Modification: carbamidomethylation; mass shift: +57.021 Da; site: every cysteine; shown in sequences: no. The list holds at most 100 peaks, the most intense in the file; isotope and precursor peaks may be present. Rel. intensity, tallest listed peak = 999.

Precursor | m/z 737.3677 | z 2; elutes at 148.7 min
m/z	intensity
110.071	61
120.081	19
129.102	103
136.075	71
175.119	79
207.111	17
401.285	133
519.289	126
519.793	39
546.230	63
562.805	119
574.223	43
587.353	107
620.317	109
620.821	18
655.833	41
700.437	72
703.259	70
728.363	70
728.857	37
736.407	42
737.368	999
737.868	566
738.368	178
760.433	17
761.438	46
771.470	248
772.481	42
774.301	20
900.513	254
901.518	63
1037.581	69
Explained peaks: y1 (175.12); y3 (401.29); y5 (587.35); y6 (700.44); y7 (771.47); y8 (900.51); y9 (1037.58); y9++ (519.29); y10++ (562.81); y11++ (620.32); y12++ (655.83); b5 (574.22); b6 (703.26); b7 (774.30); a2 (207.11); a5 (546.23); parent-H2O++ (728.36); parent++ (737.37); imm(H) (110.07); imm(Y) (136.08); y9++ isotope (519.79); y11++ isotope (620.82); parent++ isotope (737.87); parent++ 2nd isotope (738.37); y7 isotope (772.48); y8 isotope (901.52)
Call: YADSHEAIADLLR (prob. 0.99)
Elemental formula: C64H100N18O22
Theoretical neutral mass: 1472.7260 Da
Source protein: Imelysin-like domain-containing protein (PP_0909, Q88PE1)
Position in protein: 201-213
Taxon: Pseudomonas putida
Measured neutral mass: 1472.721 Da
Residues whose order the peaks leave open: A9-D10

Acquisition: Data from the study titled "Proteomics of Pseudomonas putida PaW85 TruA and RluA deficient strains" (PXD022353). Taxonomy: Pseudomonas putida KT2440. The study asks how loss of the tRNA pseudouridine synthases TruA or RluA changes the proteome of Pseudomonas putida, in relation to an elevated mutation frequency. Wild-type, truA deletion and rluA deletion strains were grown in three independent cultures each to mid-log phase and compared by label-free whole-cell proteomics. Recorded for this sample: strain: PaW85 (KT2440 isogenic); material: whole cells; genotype: truA deletion; medium: M9 glucose + casamino acids; time: mid-log phase. Enzyme: trypsin. Spectra from LTQ Orbitrap XL.